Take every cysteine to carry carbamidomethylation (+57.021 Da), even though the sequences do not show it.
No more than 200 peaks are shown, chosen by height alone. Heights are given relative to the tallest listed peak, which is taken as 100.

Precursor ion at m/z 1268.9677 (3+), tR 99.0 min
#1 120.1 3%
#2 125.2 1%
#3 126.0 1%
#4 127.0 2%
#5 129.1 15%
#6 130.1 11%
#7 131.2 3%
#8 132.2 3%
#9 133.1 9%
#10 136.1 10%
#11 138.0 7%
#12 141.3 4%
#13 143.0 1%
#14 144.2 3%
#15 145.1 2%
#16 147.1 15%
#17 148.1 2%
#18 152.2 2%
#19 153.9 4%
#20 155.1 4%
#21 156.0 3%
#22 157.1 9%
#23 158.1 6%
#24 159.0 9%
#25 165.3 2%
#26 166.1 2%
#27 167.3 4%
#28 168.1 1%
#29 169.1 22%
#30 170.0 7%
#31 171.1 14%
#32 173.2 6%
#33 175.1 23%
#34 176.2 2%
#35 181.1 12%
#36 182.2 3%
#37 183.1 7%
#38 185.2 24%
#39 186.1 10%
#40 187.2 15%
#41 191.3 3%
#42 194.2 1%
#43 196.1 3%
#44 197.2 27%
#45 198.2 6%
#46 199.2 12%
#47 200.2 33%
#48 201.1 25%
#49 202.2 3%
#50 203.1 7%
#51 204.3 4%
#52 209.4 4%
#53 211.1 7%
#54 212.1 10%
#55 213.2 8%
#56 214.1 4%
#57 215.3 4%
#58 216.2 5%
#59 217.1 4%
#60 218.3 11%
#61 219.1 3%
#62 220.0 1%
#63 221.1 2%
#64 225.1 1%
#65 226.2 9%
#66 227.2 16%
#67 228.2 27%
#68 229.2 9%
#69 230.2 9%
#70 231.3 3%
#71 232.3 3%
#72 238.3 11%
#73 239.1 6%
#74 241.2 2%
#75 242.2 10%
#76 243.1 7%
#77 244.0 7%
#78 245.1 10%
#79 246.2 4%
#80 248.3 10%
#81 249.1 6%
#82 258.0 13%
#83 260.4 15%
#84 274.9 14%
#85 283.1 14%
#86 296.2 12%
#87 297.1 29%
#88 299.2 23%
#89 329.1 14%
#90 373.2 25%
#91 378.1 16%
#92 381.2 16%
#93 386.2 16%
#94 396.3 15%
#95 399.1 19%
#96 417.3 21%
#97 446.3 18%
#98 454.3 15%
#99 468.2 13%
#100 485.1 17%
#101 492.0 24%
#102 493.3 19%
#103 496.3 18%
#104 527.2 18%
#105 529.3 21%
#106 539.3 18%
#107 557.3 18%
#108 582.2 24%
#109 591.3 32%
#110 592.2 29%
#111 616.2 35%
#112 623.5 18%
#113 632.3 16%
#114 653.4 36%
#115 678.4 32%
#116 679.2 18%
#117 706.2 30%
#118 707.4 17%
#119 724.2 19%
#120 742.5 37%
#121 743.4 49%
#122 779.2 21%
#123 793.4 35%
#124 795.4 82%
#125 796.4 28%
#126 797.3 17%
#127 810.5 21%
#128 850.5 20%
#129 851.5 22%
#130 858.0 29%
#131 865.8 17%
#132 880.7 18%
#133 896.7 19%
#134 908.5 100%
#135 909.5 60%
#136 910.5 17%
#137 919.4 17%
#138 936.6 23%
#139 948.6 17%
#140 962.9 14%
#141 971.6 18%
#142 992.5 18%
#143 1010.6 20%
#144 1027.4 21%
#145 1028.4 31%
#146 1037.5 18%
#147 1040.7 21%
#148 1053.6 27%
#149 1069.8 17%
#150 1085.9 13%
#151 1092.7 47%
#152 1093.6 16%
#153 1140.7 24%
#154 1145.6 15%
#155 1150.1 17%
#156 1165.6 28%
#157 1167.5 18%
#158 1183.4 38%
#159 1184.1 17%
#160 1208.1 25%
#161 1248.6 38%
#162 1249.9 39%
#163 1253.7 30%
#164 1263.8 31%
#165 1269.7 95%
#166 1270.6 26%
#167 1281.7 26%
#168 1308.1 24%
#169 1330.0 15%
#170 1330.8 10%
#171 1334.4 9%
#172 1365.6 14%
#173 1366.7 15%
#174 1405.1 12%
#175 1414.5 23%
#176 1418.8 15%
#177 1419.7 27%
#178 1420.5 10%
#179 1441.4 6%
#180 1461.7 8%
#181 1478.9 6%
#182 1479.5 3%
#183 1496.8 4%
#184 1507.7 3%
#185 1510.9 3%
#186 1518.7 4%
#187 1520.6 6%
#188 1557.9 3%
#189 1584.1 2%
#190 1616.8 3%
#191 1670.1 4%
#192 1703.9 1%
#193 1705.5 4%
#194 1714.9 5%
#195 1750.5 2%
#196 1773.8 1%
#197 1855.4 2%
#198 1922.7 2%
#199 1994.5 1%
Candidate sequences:
1. TASHGQAAAIPTVTLNDDNTLPVVGIGVGELSDSEAER, probability 90%
Modified residues: none; Theoretical neutral mass: 3803.8814 Da; Explained intensity: 21%; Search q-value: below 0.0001; Protein: Aldo-keto reductase MSMEG_2407/MSMEI_2346 (MSMEG_2407, A0QV09); Position in protein: 2-39; Organism: Mycolicibacterium smegmatis; Observed mass: 3803.881 Da; Order not shown by the fragments: T1-A2, S3-H4, G5-Q6, P11-T14, N16-P22, G25-I26, G27-V28, G29-L31, S32-D33, S34-E37
Ions assigned:
- b2-H2O, 155.1
- y1-H2O, 157.1
- b2, 173.2
- y1, 175.1
- b4^2+, 199.2
- y5^2+, 296.2
- b6, 582.2
- y5, 591.3
- b7, 653.4
- y7, 793.4
- b9, 795.4
- b9 M+1, 796.4
- b10, 908.5
- b10 M+1, 909.5
- y10, 1092.7
- y10 M+1, 1093.6
- y12, 1248.6
- y24^2+, 1249.9
- y14, 1418.8
- b15, 1419.7
- y29-H2O^2+, 1496.8
- y16, 1616.8

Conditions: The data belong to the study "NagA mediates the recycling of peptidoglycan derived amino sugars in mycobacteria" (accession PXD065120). Sample: Mycolicibacterium smegmatis. Recorded for this sample: material: whole cells; medium: Middlebrook 7H9; time: mid-exponential phase (OD600 0.8); genotype: wild type. Proteolytic enzyme: trypsin. What were the spectra measured on? Orbitrap Fusion. Expect fragment mass errors of up to 0.5 m/z.